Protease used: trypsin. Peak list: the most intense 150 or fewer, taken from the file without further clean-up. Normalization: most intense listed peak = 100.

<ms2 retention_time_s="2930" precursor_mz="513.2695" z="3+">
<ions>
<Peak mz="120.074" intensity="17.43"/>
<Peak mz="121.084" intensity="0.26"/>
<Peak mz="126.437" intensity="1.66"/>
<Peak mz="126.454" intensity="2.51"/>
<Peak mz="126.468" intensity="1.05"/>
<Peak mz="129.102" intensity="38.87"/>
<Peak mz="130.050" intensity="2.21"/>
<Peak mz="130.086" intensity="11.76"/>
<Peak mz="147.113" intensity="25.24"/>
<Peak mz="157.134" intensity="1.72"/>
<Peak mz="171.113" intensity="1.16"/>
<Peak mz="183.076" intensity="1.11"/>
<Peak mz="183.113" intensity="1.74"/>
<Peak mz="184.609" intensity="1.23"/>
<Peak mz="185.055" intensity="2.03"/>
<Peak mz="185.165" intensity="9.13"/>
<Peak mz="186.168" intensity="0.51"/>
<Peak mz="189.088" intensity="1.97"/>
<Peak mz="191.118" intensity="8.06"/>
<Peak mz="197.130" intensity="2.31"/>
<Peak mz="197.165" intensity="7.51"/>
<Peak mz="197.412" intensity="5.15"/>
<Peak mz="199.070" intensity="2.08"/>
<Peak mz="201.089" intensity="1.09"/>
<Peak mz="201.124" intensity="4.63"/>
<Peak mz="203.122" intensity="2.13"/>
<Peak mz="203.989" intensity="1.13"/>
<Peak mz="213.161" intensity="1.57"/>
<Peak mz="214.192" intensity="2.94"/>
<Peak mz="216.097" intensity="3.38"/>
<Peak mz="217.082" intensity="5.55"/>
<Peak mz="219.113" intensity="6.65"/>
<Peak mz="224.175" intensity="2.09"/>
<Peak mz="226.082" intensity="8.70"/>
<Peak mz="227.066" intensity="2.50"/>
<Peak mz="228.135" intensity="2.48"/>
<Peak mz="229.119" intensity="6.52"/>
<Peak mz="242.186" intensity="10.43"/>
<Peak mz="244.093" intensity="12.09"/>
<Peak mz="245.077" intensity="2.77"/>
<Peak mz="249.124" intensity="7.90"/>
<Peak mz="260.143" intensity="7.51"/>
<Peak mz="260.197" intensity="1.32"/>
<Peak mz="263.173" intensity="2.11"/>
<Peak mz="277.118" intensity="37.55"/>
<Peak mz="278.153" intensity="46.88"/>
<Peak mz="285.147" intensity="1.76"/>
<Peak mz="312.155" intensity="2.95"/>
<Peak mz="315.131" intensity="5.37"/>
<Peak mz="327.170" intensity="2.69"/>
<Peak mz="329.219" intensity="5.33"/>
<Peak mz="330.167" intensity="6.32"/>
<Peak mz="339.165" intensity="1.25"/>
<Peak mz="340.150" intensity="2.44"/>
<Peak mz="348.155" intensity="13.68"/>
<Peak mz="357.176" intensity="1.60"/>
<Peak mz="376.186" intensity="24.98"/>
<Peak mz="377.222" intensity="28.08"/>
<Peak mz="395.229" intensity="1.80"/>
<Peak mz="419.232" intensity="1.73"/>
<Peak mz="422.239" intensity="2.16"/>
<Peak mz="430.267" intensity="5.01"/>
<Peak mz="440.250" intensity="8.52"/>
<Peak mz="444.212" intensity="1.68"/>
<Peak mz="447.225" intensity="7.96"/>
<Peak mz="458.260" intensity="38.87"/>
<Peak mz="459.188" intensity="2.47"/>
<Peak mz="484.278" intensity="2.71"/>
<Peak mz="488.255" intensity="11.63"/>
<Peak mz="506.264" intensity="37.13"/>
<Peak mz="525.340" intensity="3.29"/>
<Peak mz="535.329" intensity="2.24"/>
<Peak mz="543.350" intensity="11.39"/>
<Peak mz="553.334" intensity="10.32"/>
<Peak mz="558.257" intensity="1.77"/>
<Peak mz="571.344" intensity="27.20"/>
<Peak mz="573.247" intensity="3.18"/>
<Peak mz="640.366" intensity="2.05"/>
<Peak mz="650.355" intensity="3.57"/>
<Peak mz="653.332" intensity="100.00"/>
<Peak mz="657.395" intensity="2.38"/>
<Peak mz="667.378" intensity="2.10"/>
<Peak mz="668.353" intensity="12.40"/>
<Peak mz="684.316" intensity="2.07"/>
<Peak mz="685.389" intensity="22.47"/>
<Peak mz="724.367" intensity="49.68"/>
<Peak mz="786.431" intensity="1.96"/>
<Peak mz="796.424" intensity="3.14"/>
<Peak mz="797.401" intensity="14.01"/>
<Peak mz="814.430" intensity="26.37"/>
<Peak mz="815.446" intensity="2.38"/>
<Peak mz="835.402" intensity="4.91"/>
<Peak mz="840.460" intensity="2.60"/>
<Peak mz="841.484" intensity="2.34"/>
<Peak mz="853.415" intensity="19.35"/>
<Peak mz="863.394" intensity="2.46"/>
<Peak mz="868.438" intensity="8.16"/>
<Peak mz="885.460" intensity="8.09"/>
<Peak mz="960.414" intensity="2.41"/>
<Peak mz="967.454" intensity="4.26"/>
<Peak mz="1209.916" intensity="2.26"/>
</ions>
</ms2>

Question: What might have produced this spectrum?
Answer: KLSEINEAFEVMK (confidence 0.99)

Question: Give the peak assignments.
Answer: {"147.113": "y1", "278.153": "y2", "377.222": "y3", "506.264": "y4", "653.332": "y5", "327.170": "y5^2+", "724.367": "y6", "853.415": "y7", "967.454": "y8", "242.186": "b2", "329.219": "b3", "458.260": "b4", "571.344": "b5", "685.389": "b6", "814.430": "b7", "885.460": "b8", "129.102": "y1-H2O", "130.086": "y1-NH3", "260.143": "y2-H2O", "488.255": "y4-H2O", "835.402": "y7-H2O", "224.175": "b2-H2O", "440.250": "b4-H2O", "553.334": "b5-H2O", "667.378": "b6-H2O", "796.424": "b7-H2O", "797.401": "b7-NH3", "868.438": "b8-NH3", "214.192": "a2", "430.267": "a4", "543.350": "a5", "657.395": "a6", "786.431": "a7", "183.113": "int LS-H2O", "189.088": "int SE-CO", "191.118": "int AF-CO", "199.070": "int SE-H2O", "201.124": "int LS", "216.097": "int NE-CO", "217.082": "int SE", "219.113": "int AF", "226.082": "int NE-H2O", "228.135": "int IN", "229.119": "int EV", "244.093": "int NE", "249.124": "int FE-CO", "277.118": "int FE", "312.155": "int LSE-H2O", "315.131": "int NEA", "330.167": "int LSE", "339.165": "int EIN-H2O", "348.155": "int EAF", "357.176": "int EIN", "376.186": "int FEV", "444.212": "int SEIN", "447.225": "int AFEV"}

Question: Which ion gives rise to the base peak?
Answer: The ion y5 accounts for m/z 653.332: the last 5 residues (FEVMK), charge 1+.

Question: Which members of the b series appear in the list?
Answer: b2, b3, b4, b5, b6, b7 and b8.

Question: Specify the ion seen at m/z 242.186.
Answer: m/z 242.186, ion b2, the first 2 residues (KL), charge 1+.